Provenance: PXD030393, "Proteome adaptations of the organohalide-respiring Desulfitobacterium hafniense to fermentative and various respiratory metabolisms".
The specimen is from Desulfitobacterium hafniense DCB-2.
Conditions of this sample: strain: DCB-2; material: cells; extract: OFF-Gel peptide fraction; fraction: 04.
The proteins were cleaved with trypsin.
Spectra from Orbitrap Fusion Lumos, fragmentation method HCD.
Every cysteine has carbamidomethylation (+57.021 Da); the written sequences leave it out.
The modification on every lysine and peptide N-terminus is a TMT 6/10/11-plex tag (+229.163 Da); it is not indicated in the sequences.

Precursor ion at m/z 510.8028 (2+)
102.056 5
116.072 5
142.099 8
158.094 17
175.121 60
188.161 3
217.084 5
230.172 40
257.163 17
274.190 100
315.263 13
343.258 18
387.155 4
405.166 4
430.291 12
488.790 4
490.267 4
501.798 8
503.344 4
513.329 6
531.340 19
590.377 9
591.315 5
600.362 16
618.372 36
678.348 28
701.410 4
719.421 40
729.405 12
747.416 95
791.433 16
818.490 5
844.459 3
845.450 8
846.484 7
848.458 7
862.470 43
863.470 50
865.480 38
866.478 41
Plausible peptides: {"LSTSEVR": 0.90, "ISTTDVR": 0.05}
Modifications: only the fixed ones; Chemical formula: C40[13C]4H78N11[15N]O15; Theoretical neutral mass: 1019.5814 Da; Precursor mass error: +9.4 ppm; Matched intensity: 71%; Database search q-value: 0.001; Source protein: Translation initiation factor IF-2 (infB, Q24UI6); Organism: Desulfitobacterium hafniense; Neutral mass: 1019.591 Da; Residues the ladder does not order: none
Assigned peaks (best match): 102.056 [immonium E] | 158.094 [y1-NH3] | 175.121 [y1] | 217.084 [int. SE] | 230.172 [intact tag] | 257.163 [y2-NH3] | 274.190 [y2] | 315.263 [a1] | 343.258 [b1] | 405.166 [int. STSE] | 430.291 [b2] | 490.267 [y4] | 501.798 [prec-H2O 2+] | 503.344 [a3] | 513.329 [b3-H2O] | 531.340 [b3] | 590.377 [a4] | 591.315 [y5] | 600.362 [b4-H2O] | 618.372 [b4] | 678.348 [y6] | 719.421 [a5] | 729.405 [b5-H2O] | 747.416 [b5] | 818.490 [a6] | 846.484 [b6]